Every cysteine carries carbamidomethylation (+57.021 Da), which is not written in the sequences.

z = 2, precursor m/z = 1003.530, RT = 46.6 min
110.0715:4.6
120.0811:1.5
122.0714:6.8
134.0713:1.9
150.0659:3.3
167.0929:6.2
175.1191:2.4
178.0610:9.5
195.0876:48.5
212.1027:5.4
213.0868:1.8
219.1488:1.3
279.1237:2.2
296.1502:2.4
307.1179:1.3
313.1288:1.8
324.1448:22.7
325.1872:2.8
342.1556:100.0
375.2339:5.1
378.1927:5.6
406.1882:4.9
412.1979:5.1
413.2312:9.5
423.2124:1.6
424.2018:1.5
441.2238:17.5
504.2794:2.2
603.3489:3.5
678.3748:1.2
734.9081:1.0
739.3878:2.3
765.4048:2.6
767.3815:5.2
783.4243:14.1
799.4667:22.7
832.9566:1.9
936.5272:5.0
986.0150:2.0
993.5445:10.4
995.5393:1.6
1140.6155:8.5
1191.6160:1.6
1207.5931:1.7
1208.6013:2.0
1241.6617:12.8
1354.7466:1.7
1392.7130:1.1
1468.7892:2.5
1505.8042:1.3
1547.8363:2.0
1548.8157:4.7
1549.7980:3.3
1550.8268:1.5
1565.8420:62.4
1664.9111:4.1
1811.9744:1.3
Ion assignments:
m/z 175.1191: y1 +R
m/z 375.2339: y3 +SL
m/z 504.2794: y4 +E
m/z 603.3489: y5 +V
m/z 799.4667: y7 +PV
m/z 936.5272: y8 +H
m/z 993.5445: y9 +G
m/z 1140.6155: y10 +F
m/z 1241.6617: y11 +T
m/z 1354.7466: y12 +I
m/z 1468.7892: y13 +N
m/z 1565.8420: y14 +P
m/z 783.4243: y14++
m/z 1664.9111: y15 +V
m/z 832.9566: y15++
m/z 1811.9744: y16 +F
m/z 195.0876: b2 +GH
m/z 342.1556: b3 +F
m/z 441.2238: b4 +V
m/z 765.4048: b7 +PNI
m/z 1207.5931: b11
m/z 1547.8363: y14-H2O
m/z 1548.8157: y14-NH3
m/z 324.1448: b3-H2O
m/z 423.2124: b4-H2O
m/z 167.0929: a2
m/z 413.2312: a4
m/z 212.1027: internal-PN
m/z 325.1872: internal-PNI
m/z 110.0715: immonium H
m/z 120.0811: immonium F
m/z 1208.6013: b11 isotope
Peptide: GHFVPNITFGHPVVESLR [very strong, 99%]
PTMs: none; Molecular formula: C93H140N26O24; Explained intensity: 85%; Bond coverage: 14 of 17; Stretches of unproven order: G1-H2, P12-V13, S16-L17

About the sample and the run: The sample material stems from Homo sapiens. The fragmentation method was HCD.